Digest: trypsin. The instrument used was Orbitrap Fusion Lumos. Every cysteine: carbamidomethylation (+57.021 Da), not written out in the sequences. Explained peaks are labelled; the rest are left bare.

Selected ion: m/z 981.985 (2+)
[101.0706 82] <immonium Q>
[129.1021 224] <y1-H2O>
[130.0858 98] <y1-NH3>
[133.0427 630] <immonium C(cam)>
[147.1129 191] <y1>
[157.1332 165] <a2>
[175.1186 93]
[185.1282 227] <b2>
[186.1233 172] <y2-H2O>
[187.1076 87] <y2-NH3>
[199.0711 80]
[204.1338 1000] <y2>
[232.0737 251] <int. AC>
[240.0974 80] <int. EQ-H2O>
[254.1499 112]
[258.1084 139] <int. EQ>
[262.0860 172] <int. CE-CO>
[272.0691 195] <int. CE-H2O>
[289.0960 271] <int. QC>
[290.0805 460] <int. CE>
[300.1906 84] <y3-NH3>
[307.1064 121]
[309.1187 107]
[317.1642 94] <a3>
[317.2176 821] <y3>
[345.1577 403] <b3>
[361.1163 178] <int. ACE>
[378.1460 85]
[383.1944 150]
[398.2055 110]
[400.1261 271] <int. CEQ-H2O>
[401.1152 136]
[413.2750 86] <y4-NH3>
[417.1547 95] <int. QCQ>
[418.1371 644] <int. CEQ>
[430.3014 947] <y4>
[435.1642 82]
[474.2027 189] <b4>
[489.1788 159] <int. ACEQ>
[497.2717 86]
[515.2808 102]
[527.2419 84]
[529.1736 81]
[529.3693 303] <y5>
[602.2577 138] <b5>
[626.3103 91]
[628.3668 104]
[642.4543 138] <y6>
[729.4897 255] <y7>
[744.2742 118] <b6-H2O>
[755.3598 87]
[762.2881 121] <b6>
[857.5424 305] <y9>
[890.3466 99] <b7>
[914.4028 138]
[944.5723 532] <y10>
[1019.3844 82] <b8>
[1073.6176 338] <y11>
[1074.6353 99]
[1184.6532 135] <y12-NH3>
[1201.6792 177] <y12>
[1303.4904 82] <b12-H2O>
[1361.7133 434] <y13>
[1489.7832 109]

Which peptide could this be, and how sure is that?
IACEQCQESGASLVLLGK
Assignment confidence: 0.99

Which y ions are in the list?
y1, y2, y3, y4, y5, y6, y7, y9, y10, y11, y12 and y13.

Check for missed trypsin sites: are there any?
Missed cleavages: none.

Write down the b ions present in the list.
b2, b3, b4, b5, b6, b7 and b8.

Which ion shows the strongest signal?
It is y2 at m/z 204.1338: the last 2 residues (GK), charge 1+.